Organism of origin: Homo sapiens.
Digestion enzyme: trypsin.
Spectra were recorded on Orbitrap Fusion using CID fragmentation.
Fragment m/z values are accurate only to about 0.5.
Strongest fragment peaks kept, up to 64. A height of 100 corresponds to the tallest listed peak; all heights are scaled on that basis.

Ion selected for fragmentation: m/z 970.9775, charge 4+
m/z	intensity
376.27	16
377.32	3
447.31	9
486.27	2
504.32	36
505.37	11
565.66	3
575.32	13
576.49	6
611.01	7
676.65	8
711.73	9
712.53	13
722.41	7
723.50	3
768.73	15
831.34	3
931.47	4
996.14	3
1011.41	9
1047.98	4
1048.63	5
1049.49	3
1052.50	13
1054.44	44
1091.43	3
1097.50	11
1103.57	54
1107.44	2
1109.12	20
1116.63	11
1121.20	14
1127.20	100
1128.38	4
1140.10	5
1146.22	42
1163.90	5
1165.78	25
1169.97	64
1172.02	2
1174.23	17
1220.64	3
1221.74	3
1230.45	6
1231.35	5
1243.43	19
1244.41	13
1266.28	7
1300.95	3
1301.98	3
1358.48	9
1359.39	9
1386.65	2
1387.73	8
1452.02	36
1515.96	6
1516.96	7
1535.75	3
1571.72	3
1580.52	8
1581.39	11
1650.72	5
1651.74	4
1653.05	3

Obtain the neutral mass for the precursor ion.
3879.881 Da, obtained as 4 × (m/z − 1.00728).

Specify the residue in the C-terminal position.
That is lysine (K).

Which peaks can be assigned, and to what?
376.27 is y1; 447.31 is y2; 504.32 is y3; 575.32 is y4; 722.41 is y5; 1230.45 is y20 2+; 1103.57 is y27 3+; 931.47 is b7; 1220.64 is b9; 1650.72 is b13; 1243.43 is b20 2+; 1300.95 is b21 2+; 1358.48 is b22 2+; 1515.96 is b25 2+; 1580.52 is b26 2+; 486.27 is y3-H2O; 1054.44 is y26-H2O 3+; 377.32 is y1 M+1; 505.37 is y3 M+1; 576.49 is y4 M+1; 723.50 is y5 M+1; 1651.74 is b13 M+1

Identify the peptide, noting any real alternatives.
1. (tmt)-GEASEDLC(cam)EMALDPELLLLRDDGEEEFAGAK(tmt) (99%)

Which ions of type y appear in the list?
y1, y2, y3, y4, y5, y20 and y27.